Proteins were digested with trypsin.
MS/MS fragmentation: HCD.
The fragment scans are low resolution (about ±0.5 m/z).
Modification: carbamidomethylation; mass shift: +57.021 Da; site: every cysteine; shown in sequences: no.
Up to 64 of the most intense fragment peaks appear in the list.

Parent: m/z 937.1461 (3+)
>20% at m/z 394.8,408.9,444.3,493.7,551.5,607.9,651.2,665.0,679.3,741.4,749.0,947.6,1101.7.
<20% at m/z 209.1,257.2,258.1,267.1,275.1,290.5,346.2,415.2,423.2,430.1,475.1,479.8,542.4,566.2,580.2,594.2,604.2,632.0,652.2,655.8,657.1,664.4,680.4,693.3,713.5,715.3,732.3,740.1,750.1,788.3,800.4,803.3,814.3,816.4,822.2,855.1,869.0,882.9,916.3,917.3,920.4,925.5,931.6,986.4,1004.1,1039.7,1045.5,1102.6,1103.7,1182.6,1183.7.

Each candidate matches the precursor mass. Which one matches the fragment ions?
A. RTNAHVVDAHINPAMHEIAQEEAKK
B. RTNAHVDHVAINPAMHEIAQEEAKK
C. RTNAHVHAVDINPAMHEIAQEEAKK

Best fit: C
Matched ions (b and y): 30 for A, 31 for B and 34 for C.

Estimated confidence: 99%
Peaks accounted for: 275.1 [y_2], 346.2 [y_3], 475.1 [y_4], 604.2 [y_5], 732.3 [y_6], 803.3 [y_7], 916.3 [y_8], 1045.5 [y_9], 1182.6 [y_10], 741.4 [y_13++], 855.1 [y_15++], 580.2 [b_5], 679.3 [b_6], 816.4 [b_7], 408.9 [b_7++], 444.3 [b_8++], 986.4 [b_9], 1101.7 [b_10], 551.5 [b_10++], 607.9 [b_11++], 665.0 [b_12++], 713.5 [b_13++], 749.0 [b_14++], 814.3 [b_15++], 882.9 [b_16++], 947.6 [b_17++], 632.0 [b_17+++], 1004.1 [b_18++], 1039.7 [b_19++], 1103.7 [b_20++], 257.2 [y_2-H2O], 715.3 [y_6-NH3], 655.8 [b_12-H2O++], 415.2 [a_4], 493.7 [b_9++ or b_14-H2O+++], 680.4 [b_6 M+1], 917.3 [y_8 M+1], 1102.6 [b_10 M+1], 1183.7 [y_10 M+1]